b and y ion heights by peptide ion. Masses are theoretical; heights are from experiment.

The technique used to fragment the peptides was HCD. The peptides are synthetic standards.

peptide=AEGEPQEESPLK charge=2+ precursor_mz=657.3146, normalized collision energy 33
<pre>
147.113 -- 8 [y1]
201.087 -- 50 [b2]
258.108 -- 38 [b3]
260.197 -- 2 [y2]
357.250 -- 16 [y3]
387.151 -- 12 [b4]
444.282 -- 17 [y4]
464.243 -- 62 [y8++]
484.204 -- 6 [b5]
573.324 -- 9 [y5]
702.367 -- 13 [y6]
830.425 -- 7 [y7]
927.478 -- 100 [y8]
1056.521 -- 2 [y9]
1113.542 -- 22 [y10]
</pre>

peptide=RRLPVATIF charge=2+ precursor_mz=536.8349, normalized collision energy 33
<pre>
166.086 -- 16 [y1]
279.170 -- 18 [y2]
311.711 -- 10 [b5++]
313.210 -- 8 [b2]
347.230 -- 16 [b6++]
397.753 -- 100 [b7++]
426.294 -- 6 [b3]
454.295 -- 57 [b8++]
647.376 -- 9 [y6]
693.452 -- 8 [b6]
760.460 -- 7 [y7]
</pre>

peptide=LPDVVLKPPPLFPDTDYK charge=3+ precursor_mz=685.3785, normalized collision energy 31
<pre>
147.113 -- 23 [y1]
211.144 -- 25 [b2]
310.176 -- 88 [y2]
326.171 -- 30 [b3]
369.669 -- 19 [y6++]
425.239 -- 24 [b4]
431.773 -- 6 [b8++]
443.203 -- 6 [y7++]
480.300 -- 7 [b9++]
524.308 -- 45 [b5]
526.251 -- 26 [y4]
528.826 -- 12 [b10++]
548.271 -- 7 [y9++]
596.798 -- 38 [y10++]
637.392 -- 11 [b6]
641.278 -- 8 [y5]
645.324 -- 86 [y11++]
658.902 -- 2 [b12++]
709.372 -- 18 [y12++]
738.330 -- 100 [y6]
765.487 -- 2 [b7]
765.914 -- 2 [y13++]
815.466 -- 9 [b15++]
864.982 -- 9 [y15++]
885.399 -- 37 [y7]
922.496 -- 13 [y16++]
959.592 -- 4 [b9]
971.022 -- 4 [y17++]
998.483 -- 13 [y8]
1056.645 -- 8 [b10]
1095.536 -- 35 [y9]
1169.729 -- 2 [b11]
1192.589 -- 33 [y10]
1289.641 -- 84 [y11]
1316.798 -- 5 [b12]
1417.736 -- 3 [y12]
</pre>

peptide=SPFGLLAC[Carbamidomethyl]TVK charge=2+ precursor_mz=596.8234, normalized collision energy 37
<pre>
147.113 -- 23 [y1]
185.092 -- 72 [b2]
246.181 -- 18 [y2]
332.160 -- 12 [b3]
347.229 -- 30 [y3]
389.182 -- 22 [b4]
502.266 -- 7 [b5]
507.260 -- 46 [y4]
553.307 -- 8 [y10++]
578.297 -- 65 [y5]
615.350 -- 5 [b6]
686.387 -- 4 [b7]
691.381 -- 62 [y6]
804.465 -- 20 [y7]
861.486 -- 100 [y8]
1008.555 -- 64 [y9]
1105.607 -- 1 [y10]
</pre>

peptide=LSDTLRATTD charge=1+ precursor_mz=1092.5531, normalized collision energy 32
<pre>
201.123 -- 2 [b2]
316.150 -- 6 [b3]
417.198 -- 19 [b4]
530.282 -- 6 [b5]
563.278 -- 6 [y5]
676.362 -- 6 [y6]
686.383 -- 26 [b6]
757.420 -- 4 [b7]
777.410 -- 100 [y7]
858.468 -- 4 [b8]
892.437 -- 8 [y8]
959.516 -- 17 [b9]
</pre>

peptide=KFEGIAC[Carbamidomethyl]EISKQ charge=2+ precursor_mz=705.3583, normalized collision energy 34
<pre>
147.076 -- 100 [y1]
275.171 -- 71 [y2]
276.171 -- 33 [b2]
362.203 -- 75 [y3]
405.213 -- 25 [b3]
462.235 -- 8 [b4]
475.287 -- 21 [y4]
575.319 -- 42 [b5]
604.330 -- 12 [y5]
646.356 -- 29 [b6]
764.361 -- 21 [y6]
806.387 -- 12 [b7]
835.398 -- 38 [y7]
935.429 -- 50 [b8]
948.482 -- 4 [y8]
1005.503 -- 25 [y9]
1048.513 -- 33 [b9]
1134.546 -- 25 [y10]
1135.545 -- 33 [b10]
1263.640 -- 8 [b11]
1281.614 -- 21 [y11]
</pre>

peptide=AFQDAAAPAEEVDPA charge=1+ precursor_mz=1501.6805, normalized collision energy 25
<pre>
533.235 -- 4 [b5]
604.273 -- 22 [b6]
675.310 -- 21 [b7]
730.325 -- 2 [y7]
772.362 -- 10 [b8]
827.378 -- 67 [y8]
843.400 -- 5 [b9]
898.415 -- 100 [y9]
969.452 -- 18 [y10]
972.442 -- 8 [b10]
1040.490 -- 5 [y11]
1101.485 -- 14 [b11]
1200.553 -- 22 [b12]
1283.575 -- 2 [y13]
1315.580 -- 31 [b13]
1412.633 -- 11 [b14]
</pre>